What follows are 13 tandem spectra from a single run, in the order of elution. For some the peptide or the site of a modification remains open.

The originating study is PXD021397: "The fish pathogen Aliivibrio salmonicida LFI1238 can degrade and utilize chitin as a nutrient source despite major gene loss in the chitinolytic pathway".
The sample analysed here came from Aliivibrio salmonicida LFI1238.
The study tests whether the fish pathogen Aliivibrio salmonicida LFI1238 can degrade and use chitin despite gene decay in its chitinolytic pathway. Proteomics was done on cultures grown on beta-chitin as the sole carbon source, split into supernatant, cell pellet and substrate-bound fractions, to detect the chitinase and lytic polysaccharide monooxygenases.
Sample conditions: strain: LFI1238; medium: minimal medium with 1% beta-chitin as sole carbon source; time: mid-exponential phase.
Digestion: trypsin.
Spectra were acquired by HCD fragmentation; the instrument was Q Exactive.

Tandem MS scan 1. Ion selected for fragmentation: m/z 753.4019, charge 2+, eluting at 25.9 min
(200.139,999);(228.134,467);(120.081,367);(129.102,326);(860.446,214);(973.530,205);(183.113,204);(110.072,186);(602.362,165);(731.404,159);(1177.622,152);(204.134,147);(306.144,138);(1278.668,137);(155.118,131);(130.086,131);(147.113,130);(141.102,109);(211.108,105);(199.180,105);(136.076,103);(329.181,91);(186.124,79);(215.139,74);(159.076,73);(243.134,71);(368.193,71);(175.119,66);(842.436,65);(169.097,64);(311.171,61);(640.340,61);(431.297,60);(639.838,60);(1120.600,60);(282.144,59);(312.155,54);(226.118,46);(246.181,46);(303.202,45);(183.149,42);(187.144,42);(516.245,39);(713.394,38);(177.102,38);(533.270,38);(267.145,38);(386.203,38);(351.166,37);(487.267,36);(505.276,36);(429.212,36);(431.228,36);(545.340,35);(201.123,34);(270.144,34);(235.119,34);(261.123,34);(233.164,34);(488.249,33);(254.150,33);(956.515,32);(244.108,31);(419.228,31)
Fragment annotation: 120.081 -> F immonium, 129.102 -> y1-H2O, 130.086 -> y1-NH3, 147.113 -> y1, 159.076 -> int TG, 187.144 -> int LT-CO, 200.139 -> a2, 211.108 -> b2-NH3, 215.139 -> int LT, 228.134 -> b2, 243.134 -> int LE, 246.181 -> y2, 306.144 -> int TGF, 311.171 -> b3-H2O, 312.155 -> b3-NH3, 329.181 -> b3, 368.193 -> b4-H2O, 386.203 -> b4, 419.228 -> int LTGF, 431.297 -> y3, 487.267 -> y8²⁺, 505.276 -> a5, 516.245 -> b5-NH3, 533.270 -> b5, 545.340 -> y4, 602.362 -> y5, 639.838 -> y11²⁺, 640.340 -> y11²⁺ M+1, 713.394 -> y6-H2O, 731.404 -> y6, 842.436 -> y7-H2O, 860.446 -> y7, 973.530 -> y8, 1120.600 -> y9, 1177.622 -> y10, 1278.668 -> y11
Best hit: NLTGFLEEGNK[+57.0215]VK (confidence 0.70)

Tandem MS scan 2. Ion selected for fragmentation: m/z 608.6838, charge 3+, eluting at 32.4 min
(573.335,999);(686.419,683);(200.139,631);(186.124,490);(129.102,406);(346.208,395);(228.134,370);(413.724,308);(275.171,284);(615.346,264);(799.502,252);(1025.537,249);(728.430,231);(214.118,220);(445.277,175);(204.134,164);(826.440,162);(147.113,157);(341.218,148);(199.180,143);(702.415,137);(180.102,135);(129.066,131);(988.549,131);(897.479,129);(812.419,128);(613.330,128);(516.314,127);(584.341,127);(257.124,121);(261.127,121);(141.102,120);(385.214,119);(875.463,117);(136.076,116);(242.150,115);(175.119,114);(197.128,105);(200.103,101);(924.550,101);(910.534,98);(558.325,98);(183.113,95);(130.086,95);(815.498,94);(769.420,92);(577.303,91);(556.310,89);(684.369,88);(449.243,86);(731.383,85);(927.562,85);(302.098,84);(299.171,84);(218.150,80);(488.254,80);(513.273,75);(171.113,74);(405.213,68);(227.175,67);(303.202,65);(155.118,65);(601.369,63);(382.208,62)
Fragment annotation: 129.066 -> int GA, 129.102 -> y1-H2O, 130.086 -> y1-NH3, 147.113 -> y1, 171.113 -> int LG, 186.124 -> a2, 199.180 -> int IL-CO, 200.103 -> int AQ, 200.139 -> y2-H2O, 214.118 -> b2, 218.150 -> y2, 227.175 -> int IL, 228.134 -> int GAV, 242.150 -> int QI, 257.124 -> int QGA, 275.171 -> y3, 299.171 -> int GAVA, 341.218 -> int LGAV, 346.208 -> y4, 385.214 -> b7²⁺, 405.213 -> b8-NH3²⁺, 413.724 -> b8²⁺, 445.277 -> y5, 449.243 -> b9²⁺, 513.273 -> b10²⁺, 516.314 -> y6, 556.310 -> y7-NH3, 573.335 -> y7, 584.341 -> b5, 686.419 -> y8, 769.420 -> b7, 799.502 -> y9, 826.440 -> b8, 897.479 -> b9, 910.534 -> y10-NH3, 927.562 -> y10, 1025.537 -> b10
Best hit: [+57.0215]-GVKLEGQGAQILGAVAGAK (confidence 0.60)

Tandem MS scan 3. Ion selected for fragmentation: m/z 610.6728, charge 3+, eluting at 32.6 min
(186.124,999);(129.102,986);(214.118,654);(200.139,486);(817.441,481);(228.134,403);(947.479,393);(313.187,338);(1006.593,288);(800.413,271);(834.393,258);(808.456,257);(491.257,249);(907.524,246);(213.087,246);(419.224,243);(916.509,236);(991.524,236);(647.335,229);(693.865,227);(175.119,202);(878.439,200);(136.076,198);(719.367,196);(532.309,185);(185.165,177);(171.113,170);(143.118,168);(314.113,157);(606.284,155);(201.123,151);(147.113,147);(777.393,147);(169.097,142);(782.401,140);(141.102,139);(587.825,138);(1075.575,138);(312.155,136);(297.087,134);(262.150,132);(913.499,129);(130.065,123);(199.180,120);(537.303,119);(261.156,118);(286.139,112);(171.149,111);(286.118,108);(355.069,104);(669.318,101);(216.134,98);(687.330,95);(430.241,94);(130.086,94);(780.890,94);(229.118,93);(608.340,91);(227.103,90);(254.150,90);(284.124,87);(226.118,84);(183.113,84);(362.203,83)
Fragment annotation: 129.102 -> y1-H2O, 130.086 -> y1-NH3, 147.113 -> y1, 216.134 -> b2, 261.156 -> y2, 362.203 -> y3, 419.224 -> y4, 532.309 -> y5, 647.335 -> y6, 669.318 -> b7-H2O, 687.330 -> b7, 782.401 -> b8-H2O, 800.413 -> b8, 817.441 -> y8, 913.499 -> b9, 916.509 -> y9
Best hit: SKTPEGSIIVGLDIGTNK via the M+1 peak (confidence 0.99)
Species: Aliivibrio salmonicida

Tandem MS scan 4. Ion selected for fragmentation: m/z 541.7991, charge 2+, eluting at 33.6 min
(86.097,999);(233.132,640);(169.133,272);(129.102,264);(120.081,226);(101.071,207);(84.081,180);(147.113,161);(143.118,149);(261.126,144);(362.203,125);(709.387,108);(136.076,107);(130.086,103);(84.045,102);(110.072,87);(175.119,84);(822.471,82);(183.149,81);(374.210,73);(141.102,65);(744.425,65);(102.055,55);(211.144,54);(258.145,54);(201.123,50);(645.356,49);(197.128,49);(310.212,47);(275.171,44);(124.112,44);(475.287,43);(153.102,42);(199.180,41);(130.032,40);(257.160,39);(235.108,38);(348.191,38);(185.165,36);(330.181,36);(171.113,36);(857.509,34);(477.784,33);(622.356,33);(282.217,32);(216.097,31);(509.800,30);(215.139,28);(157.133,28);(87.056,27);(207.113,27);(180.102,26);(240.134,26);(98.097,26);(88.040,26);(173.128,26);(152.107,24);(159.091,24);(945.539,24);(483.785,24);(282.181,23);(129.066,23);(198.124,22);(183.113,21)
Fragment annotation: 84.045 -> Q-NH3 immonium, 84.081 -> K-NH3 immonium, 86.097 -> L/I immonium, 101.071 -> Q immonium, 120.081 -> F immonium, 129.102 -> y1-H2O, 130.086 -> y1-NH3, 147.113 -> y1, 173.128 -> int IS-CO, 183.113 -> int IS-H2O, 197.128 -> b2-CH4SO, 201.123 -> int IS, 207.113 -> int SF-CO, 216.097 -> int SQ, 233.132 -> a2, 235.108 -> int SF, 257.160 -> y2-H2O, 258.145 -> y2-NH3, 261.126 -> b2, 275.171 -> y2, 310.212 -> b3-CH4SO, 330.181 -> int ISF-H2O, 348.191 -> int ISF, 362.203 -> y3, 374.210 -> b3, 475.287 -> y4, 509.800 -> prec-CH4SO²⁺, 622.356 -> y5, 709.387 -> y6, 744.425 -> b7-CH4SO, 822.471 -> y7
Best hit: M[+15.9949]IISFLSQK (confidence 0.99)
Species: Aliivibrio salmonicida; Cleavage: one end was not made by the enzyme

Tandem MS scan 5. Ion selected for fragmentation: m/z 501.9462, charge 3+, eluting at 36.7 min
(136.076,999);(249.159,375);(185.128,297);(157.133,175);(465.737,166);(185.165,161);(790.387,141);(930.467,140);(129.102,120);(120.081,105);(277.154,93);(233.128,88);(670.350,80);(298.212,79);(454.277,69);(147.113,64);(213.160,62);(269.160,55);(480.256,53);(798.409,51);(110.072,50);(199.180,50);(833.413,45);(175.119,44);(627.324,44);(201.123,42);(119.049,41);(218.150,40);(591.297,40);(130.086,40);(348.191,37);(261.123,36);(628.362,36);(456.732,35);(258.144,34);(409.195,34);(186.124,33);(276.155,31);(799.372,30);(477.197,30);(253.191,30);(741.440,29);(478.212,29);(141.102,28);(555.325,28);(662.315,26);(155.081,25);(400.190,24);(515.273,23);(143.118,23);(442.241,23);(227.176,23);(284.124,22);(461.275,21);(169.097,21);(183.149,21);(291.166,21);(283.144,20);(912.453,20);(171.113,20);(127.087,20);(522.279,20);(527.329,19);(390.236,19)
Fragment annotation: 110.072 -> H immonium, 136.076 -> Y immonium, 157.133 -> int LA-CO, 185.128 -> int LA, 199.180 -> int LL-CO, 227.176 -> int LL, 233.128 -> int PY-CO, 249.159 -> a2, 261.123 -> int PY, 269.160 -> y2, 277.154 -> b2, 298.212 -> int LAL, 348.191 -> b3, 454.277 -> y3, 456.732 -> y7-H2O²⁺, 461.275 -> b4, 465.737 -> y7²⁺, 477.197 -> int PYTD, 522.279 -> y8²⁺, 662.315 -> int PYTDK[+57.0215], 670.350 -> y5, 799.372 -> int PYTDK[+57.0215]H, 833.413 -> y6, 912.453 -> y7-H2O, 930.467 -> y7
Best hit: YLALLPYTDK[+57.0215]HL (confidence 0.70)

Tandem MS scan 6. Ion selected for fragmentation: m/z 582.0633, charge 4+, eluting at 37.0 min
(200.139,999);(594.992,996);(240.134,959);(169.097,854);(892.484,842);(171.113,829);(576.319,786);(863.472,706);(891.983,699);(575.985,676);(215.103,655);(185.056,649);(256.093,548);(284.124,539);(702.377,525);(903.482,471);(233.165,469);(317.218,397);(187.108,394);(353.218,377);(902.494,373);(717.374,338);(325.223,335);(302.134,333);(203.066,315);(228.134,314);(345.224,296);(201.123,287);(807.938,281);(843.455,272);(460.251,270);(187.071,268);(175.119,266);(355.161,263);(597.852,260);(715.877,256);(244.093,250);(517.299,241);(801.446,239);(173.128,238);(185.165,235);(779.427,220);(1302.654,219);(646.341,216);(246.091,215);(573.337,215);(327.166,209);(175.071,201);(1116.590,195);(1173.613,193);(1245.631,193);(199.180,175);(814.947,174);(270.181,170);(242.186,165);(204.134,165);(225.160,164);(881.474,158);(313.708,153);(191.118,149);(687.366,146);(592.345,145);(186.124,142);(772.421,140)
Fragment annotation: 171.113 -> b2, 240.134 -> int APA, 242.186 -> a3, 270.181 -> b3, 284.124 -> int VDS-H2O, 302.134 -> int VDS, 317.218 -> y3, 327.166 -> int SAPA, 353.218 -> int PAAL, 517.299 -> y5, 594.992 -> y17³⁺, 646.341 -> y6, 715.877 -> y13²⁺, 717.374 -> y7, 772.421 -> y14²⁺, 807.938 -> y15²⁺, 843.455 -> y16²⁺, 891.983 -> y17²⁺, 892.484 -> y17²⁺ M+1, 902.494 -> y8, 1116.590 -> y10, 1173.613 -> y11, 1302.654 -> y12
Best hit: GLVDSAPAALKEGVDK[+57.0215]AEAEGLK (confidence 0.70)

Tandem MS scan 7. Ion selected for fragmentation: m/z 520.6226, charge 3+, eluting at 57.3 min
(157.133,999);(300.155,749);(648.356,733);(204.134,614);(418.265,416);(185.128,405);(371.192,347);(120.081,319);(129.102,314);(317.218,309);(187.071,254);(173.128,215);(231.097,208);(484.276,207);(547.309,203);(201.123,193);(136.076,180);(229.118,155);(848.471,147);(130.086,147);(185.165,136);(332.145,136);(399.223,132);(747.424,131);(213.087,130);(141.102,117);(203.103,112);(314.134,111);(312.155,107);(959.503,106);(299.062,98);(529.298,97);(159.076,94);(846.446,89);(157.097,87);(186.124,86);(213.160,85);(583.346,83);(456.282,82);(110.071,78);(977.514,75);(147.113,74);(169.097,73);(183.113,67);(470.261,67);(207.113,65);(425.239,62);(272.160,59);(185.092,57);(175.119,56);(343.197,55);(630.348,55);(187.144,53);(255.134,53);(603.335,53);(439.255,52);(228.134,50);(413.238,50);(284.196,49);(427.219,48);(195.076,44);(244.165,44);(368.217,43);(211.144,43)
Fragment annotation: none
Best hit: no peptide assigned

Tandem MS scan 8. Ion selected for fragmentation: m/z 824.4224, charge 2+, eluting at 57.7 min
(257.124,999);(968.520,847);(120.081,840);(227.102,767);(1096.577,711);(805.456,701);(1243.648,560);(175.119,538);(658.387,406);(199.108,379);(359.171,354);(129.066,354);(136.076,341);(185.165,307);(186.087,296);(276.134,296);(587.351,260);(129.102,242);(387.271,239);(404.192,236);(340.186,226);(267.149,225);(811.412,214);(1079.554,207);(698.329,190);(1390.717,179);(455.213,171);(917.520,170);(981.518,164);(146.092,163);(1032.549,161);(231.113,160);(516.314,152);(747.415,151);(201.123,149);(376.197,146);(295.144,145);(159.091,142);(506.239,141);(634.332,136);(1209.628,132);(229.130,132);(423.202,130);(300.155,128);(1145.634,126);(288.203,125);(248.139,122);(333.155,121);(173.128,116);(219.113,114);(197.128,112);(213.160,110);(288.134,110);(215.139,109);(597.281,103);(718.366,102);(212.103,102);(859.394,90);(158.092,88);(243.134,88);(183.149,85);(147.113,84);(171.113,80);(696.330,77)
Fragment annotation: 120.081 -> F immonium, 129.066 -> b2, 136.076 -> Y immonium, 158.092 -> y1-NH3, 175.119 -> y1, 185.165 -> int VL-CO, 186.087 -> int GQ, 213.160 -> int VL, 219.113 -> int FA, 229.130 -> a3, 248.139 -> int QF-CO, 257.124 -> b3, 267.149 -> int FF-CO, 276.134 -> int QF, 288.203 -> y2, 295.144 -> int FF, 300.155 -> int AEV, 333.155 -> int GQF, 376.197 -> a4, 387.271 -> y3, 404.192 -> b4, 423.202 -> int QFF, 516.314 -> y4, 587.351 -> y5, 658.387 -> y6, 805.456 -> y7, 968.520 -> y8, 1079.554 -> y9-NH3, 1096.577 -> y9, 1243.648 -> y10, 1390.717 -> y11
Best hit: AGQFFQYFAAEVLR via the M+1 peak (confidence 0.99)
Species: Aliivibrio salmonicida

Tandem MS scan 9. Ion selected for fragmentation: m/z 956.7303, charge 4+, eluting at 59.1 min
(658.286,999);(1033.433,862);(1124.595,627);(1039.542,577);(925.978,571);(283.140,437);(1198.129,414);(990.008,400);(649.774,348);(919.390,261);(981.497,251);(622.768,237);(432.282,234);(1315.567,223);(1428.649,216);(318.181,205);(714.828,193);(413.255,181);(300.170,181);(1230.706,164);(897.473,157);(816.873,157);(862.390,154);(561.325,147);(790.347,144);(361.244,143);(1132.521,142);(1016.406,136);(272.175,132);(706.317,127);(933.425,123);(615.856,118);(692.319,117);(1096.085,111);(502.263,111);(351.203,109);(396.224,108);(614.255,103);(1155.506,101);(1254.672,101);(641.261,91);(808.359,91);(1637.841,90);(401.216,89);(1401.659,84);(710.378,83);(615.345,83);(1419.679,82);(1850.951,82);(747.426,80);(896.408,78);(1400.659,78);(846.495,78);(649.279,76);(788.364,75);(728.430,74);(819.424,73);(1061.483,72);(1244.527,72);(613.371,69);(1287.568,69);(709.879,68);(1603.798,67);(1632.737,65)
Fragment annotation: 283.140 -> int PNA, 318.181 -> int LFG, 361.244 -> y3, 396.224 -> int PNAL, 432.282 -> y4, 561.325 -> y5, 614.255 -> b10-NH3²⁺, 615.856 -> y11²⁺, 622.768 -> b10²⁺, 649.279 -> b11-H2O²⁺, 649.774 -> b11-NH3²⁺, 658.286 -> b11²⁺, 706.317 -> b12-NH3²⁺, 714.828 -> b12²⁺, 747.426 -> y7, 788.364 -> b13²⁺, 790.347 -> b6, 808.359 -> b14-NH3²⁺, 816.873 -> b14²⁺, 819.424 -> y14²⁺, 846.495 -> y8, 897.473 -> y16²⁺, 919.390 -> b7, 925.978 -> y17²⁺, 981.497 -> y18-NH3²⁺, 990.008 -> y18²⁺, 1016.406 -> b8-NH3, 1033.433 -> b8, 1039.542 -> y19²⁺, 1096.085 -> y20²⁺, 1124.595 -> y21²⁺, 1198.129 -> y22²⁺, 1230.706 -> y11, 1244.527 -> b10, 1254.672 -> y23²⁺, 1287.568 -> a11, 1315.567 -> b11, 1400.659 -> a12, 1401.659 -> a12 M+1, 1428.649 -> b12, 1632.737 -> b14, 1637.841 -> y14, 1850.951 -> y17
Best hit: NEFDRQENPNALFGIVQGGVYEDLRDVSVEALTK via the M+1 peak (confidence 0.99)
Species: Aliivibrio salmonicida

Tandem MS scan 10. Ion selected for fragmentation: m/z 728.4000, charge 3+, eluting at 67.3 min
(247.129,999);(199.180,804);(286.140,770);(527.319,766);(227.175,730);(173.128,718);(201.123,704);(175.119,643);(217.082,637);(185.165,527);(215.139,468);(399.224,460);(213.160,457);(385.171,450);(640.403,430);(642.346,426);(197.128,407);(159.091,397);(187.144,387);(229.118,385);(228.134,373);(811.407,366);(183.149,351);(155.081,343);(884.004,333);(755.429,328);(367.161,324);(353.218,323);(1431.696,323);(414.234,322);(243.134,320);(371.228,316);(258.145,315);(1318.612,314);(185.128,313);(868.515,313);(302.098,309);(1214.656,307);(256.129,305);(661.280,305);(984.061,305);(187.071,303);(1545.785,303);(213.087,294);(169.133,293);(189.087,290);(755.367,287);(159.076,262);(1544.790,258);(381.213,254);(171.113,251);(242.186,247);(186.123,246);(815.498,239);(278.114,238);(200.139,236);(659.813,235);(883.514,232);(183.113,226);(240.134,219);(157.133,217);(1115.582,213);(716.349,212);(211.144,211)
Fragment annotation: none
Best hit: unknown

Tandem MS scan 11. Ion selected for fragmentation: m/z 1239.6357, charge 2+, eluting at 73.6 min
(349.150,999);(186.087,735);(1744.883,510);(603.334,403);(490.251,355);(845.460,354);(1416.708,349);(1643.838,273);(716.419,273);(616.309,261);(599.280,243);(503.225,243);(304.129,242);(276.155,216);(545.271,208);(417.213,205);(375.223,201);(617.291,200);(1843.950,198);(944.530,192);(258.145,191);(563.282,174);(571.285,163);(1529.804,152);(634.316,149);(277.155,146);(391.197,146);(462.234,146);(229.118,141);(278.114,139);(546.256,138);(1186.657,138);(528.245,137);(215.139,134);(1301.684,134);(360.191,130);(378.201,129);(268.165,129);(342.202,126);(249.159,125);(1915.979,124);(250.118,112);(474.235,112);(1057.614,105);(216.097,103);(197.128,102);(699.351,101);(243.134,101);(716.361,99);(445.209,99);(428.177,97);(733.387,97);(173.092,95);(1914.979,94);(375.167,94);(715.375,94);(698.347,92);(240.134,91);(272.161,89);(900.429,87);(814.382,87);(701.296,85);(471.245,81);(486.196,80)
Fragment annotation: 173.092 -> int TA, 186.087 -> b2, 197.128 -> int LT-H2O, 215.139 -> int LT, 216.097 -> int TN, 229.118 -> int ID, 243.134 -> int EL, 249.159 -> int YL-CO, 250.118 -> int NY-CO, 258.145 -> y2-H2O, 272.161 -> int TAV, 276.155 -> y2, 277.155 -> int YL, 278.114 -> int NY, 342.202 -> int ELV, 349.150 -> b3, 360.191 -> int YLT-H2O, 375.223 -> y3, 378.201 -> int YLT, 391.197 -> int NYL, 445.209 -> b4-NH3, 462.234 -> b4, 471.245 -> int ELVE, 490.251 -> y4, 545.271 -> b5-H2O, 546.256 -> b5-NH3, 563.282 -> b5, 603.334 -> y5, 616.309 -> b6-H2O, 617.291 -> b6-NH3, 634.316 -> b6, 715.375 -> b7-H2O, 716.361 -> b7-NH3, 716.419 -> y6, 733.387 -> b7, 845.460 -> y7, 944.530 -> y8, 1057.614 -> y9, 1186.657 -> y10, 1301.684 -> y11, 1416.708 -> y12, 1529.804 -> y13, 1643.838 -> y14, 1744.883 -> y15, 1843.950 -> y16, 1914.979 -> y17, 1915.979 -> y17 M+1
Best hit: ANYLTAVTNIDDELVEILDVEK via the M+1 peak (confidence 0.99)
Species: Aliivibrio salmonicida

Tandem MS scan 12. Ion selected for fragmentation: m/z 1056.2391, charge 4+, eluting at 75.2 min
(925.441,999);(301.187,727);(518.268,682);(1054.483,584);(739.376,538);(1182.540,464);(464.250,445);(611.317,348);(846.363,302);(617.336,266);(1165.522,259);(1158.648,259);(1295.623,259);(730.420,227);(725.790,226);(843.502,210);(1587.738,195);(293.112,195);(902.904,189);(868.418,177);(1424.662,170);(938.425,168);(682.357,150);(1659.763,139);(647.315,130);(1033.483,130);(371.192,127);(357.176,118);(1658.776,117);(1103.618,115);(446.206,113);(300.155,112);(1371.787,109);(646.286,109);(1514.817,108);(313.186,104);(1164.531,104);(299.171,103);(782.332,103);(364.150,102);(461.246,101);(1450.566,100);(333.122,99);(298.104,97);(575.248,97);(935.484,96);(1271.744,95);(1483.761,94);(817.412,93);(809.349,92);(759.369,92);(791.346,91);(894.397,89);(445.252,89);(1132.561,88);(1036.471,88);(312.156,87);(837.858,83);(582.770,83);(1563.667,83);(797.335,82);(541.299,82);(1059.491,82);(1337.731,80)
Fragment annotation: 293.112 -> int YE, 299.171 -> int NIA, 300.155 -> int ADL, 301.187 -> y3, 313.186 -> int QLA, 333.122 -> int SMN, 357.176 -> int DLQ, 364.150 -> int AYE, 371.192 -> int EIQ, 446.206 -> int SMNI, 464.250 -> y4, 582.770 -> y11-H2O²⁺, 611.317 -> y5, 682.357 -> y6, 725.790 -> b13²⁺, 739.376 -> y7, 782.332 -> b14²⁺, 837.858 -> b15-NH3²⁺, 846.363 -> b15²⁺, 868.418 -> y8, 894.397 -> b16-NH3²⁺, 902.904 -> b16²⁺, 925.441 -> y9, 938.425 -> b17²⁺, 1036.471 -> y10-H2O, 1054.483 -> y10, 1059.491 -> b19²⁺, 1164.531 -> y11-H2O, 1165.522 -> y11-NH3, 1182.540 -> y11, 1295.623 -> y12, 1424.662 -> y13, 1450.566 -> b13, 1563.667 -> b14, 1587.738 -> y14, 1658.776 -> y15
Best hit: VGSDEM[+15.9949]WDKAEADLQLALESMNIAYEIQEGEGAFYGPK via the M+1 peak (confidence 0.75) or VGSDEMW[+15.9949]DKAEADLQLALESMNIAYEIQEGEGAFYGPK via the M+1 peak (confidence 0.15)
Species: Aliivibrio salmonicida

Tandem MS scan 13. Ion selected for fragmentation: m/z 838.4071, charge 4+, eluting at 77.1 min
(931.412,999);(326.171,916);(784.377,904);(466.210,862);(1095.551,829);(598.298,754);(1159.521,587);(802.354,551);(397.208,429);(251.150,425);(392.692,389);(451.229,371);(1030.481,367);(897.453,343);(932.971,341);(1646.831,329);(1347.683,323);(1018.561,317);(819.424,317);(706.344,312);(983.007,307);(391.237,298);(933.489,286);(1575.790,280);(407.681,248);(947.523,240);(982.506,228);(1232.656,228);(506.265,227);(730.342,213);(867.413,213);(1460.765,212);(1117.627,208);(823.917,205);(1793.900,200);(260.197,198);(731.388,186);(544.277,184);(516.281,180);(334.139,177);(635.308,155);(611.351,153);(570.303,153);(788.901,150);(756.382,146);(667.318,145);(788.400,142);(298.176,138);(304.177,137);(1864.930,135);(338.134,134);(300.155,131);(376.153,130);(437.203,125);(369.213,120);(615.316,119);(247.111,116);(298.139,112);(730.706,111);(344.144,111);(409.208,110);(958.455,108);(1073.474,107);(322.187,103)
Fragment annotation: 247.111 -> int M[+15.9949]V, 251.150 -> b2, 260.197 -> y2, 300.155 -> int EVA, 304.177 -> b3-H2O, 322.187 -> b3, 326.171 -> int VEP, 334.139 -> int FAD, 344.144 -> int DLD, 376.153 -> int M[+15.9949]VE, 391.237 -> y3, 392.692 -> b6²⁺, 397.208 -> int PEVA, 451.229 -> b4, 466.210 -> b7²⁺, 506.265 -> y4, 544.277 -> int PEVAF, 570.303 -> a5, 598.298 -> b5, 615.316 -> int PEVAFA, 635.308 -> y5, 706.344 -> y6, 730.706 -> y20³⁺, 756.382 -> a6, 784.377 -> b6, 788.400 -> y14²⁺, 788.901 -> y14²⁺ M+1, 819.424 -> y7, 823.917 -> y15²⁺, 867.413 -> b7-CH4SO, 897.453 -> y16²⁺, 931.412 -> b7, 932.971 -> y17²⁺, 947.523 -> y8, 982.506 -> y18²⁺, 983.007 -> y18²⁺ M+1, 1018.561 -> y9, 1030.481 -> b8, 1095.551 -> y20²⁺, 1117.627 -> y10, 1159.521 -> b9, 1232.656 -> y11, 1347.683 -> y12, 1460.765 -> y13, 1575.790 -> y14, 1646.831 -> y15, 1793.900 -> y16, 1864.930 -> y17
Best hit: HLAEFWM[+15.9949]VEPEVAFADLDDVAKLAEDMLK via the M+2 peak (confidence 0.90)
Species: Aliivibrio salmonicida